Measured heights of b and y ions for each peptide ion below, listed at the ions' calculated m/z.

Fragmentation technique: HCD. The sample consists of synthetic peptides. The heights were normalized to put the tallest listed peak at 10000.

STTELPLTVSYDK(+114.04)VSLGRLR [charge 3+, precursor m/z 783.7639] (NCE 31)
<peaks>
  909.52 = 10000 = y15++
  966.06 = 1200 = y16++
  1081.10 = 1000 = y18++
  1030.58 = 800 = y17++
  804.45 = 700 = y13++
  419.18 = 600 = b4
  860.99 = 400 = y14++
  189.09 = 300 = b2
  521.83 = 300 = y8++
  704.39 = 300 = y11++
  753.92 = 300 = y12++
  175.12 = 200 = y1
  1042.65 = 200 = y8
  532.26 = 100 = b5
</peaks>

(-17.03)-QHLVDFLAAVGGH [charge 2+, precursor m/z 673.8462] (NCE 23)
<peaks>
  886.44 = 10000 = y9
  362.18 = 9502 = b3
  461.25 = 7202 = b4
  249.10 = 6699 = b2
  576.28 = 6201 = b5
  270.12 = 6001 = y3
  511.26 = 4900 = y6
  985.51 = 4800 = y10
  723.35 = 3701 = b6
  624.35 = 3601 = y7
  771.41 = 3601 = y8
  440.23 = 3501 = y5
  369.19 = 2800 = y4
  836.43 = 2700 = b7
  907.47 = 2400 = b8
  978.50 = 2400 = b9
  1098.59 = 2300 = y11
  1077.57 = 1899 = b10
  156.08 = 1801 = y1
  213.10 = 1000 = y2
  1134.59 = 300 = b11
  1191.62 = 300 = b12
  549.80 = 200 = y11++
  618.33 = 200 = y12++
</peaks>

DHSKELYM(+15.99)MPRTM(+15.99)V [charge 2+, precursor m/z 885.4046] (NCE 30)
<peaks>
  253.09 = 10000 = b2
  827.89 = 4399 = y13++
  340.13 = 3601 = b3
  619.32 = 2700 = y5
  597.26 = 2600 = b5
  1060.46 = 2600 = y8
  710.35 = 2400 = b6
  1173.55 = 2000 = y9
  897.40 = 1899 = y7
  1302.59 = 1600 = y10
  468.22 = 1500 = b4
  873.41 = 1400 = b7
  750.36 = 1300 = y6
  759.36 = 1300 = y12++
  715.85 = 800 = y11++
  1517.72 = 800 = y12
  1151.49 = 700 = b9
</peaks>

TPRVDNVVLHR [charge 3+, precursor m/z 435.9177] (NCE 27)
<peaks>
  425.26 = 10000 = y3
  683.35 = 7202 = b6
  524.33 = 7100 = y4
  782.42 = 5098 = b7
  312.18 = 2300 = y2
  342.18 = 1700 = b6++
  175.12 = 1600 = y1
  262.67 = 1400 = y4++
  569.30 = 1100 = b5
  213.13 = 900 = y3++
  602.85 = 900 = y10++
  881.48 = 800 = b8
  391.71 = 600 = b7++
  554.32 = 300 = y9++
  623.40 = 300 = y5
  156.59 = 100 = y2++
</peaks>